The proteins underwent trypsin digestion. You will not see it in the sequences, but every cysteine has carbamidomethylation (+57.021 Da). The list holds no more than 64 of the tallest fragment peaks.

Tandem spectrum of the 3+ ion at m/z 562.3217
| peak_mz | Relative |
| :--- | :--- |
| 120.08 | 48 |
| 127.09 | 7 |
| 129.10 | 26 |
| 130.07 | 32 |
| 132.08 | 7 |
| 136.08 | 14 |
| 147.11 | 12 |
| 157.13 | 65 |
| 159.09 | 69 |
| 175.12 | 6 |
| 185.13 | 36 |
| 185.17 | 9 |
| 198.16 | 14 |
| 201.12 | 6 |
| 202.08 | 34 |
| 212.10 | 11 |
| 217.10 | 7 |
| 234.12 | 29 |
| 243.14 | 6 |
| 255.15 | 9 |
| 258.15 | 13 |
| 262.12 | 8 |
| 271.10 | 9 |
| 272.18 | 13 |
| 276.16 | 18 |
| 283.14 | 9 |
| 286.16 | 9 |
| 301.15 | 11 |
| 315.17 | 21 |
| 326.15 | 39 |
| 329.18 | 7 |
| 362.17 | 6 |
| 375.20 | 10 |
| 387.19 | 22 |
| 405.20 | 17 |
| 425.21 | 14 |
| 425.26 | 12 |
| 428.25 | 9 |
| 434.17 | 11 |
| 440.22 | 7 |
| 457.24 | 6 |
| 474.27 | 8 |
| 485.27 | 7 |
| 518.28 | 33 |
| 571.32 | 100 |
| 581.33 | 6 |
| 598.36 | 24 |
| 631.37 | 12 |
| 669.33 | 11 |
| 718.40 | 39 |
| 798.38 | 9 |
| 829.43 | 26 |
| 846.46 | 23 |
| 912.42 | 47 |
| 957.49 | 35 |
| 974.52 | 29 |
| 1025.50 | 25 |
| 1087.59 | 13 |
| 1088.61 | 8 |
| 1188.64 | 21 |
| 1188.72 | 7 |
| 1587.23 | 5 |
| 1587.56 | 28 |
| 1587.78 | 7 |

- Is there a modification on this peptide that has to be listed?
  None to report.

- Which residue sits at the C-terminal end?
  Lysine, K.

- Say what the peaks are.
  157.13 -> a2, 718.40 -> y6, 185.13 -> b2, 957.49 -> y8-17, 518.28 -> y4, 974.52 -> y8, 129.10 -> y1-18, 829.43 -> y7-17, 598.36 -> b6, 846.46 -> y7, 387.19 -> y3-18, 315.17 -> SNL internal, 276.16 -> y2, 405.20 -> y3, 258.15 -> y2-18, 1087.59 -> y9, 147.11 -> y1, 631.37 -> y5, 301.15 -> VSN internal, 283.14 -> VSN-18 internal, 428.25 -> SNLL internal, 329.18 -> QSL internal, 485.27 -> b5, 457.24 -> LQQS internal, 581.33 -> b6-17

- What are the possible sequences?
  - ALVSNLLQQSLIEEK (prob. 99%)
Likely also present: NFLVWINEEDHIR/3 at m/z 562.29, with 175.12 -> y1, 262.12 -> b2, 375.20 -> b3, 425.26 -> y3, 474.27 -> b4, 669.33 -> y5, 798.38 -> y6, 912.42 -> y7, 1025.50 -> y8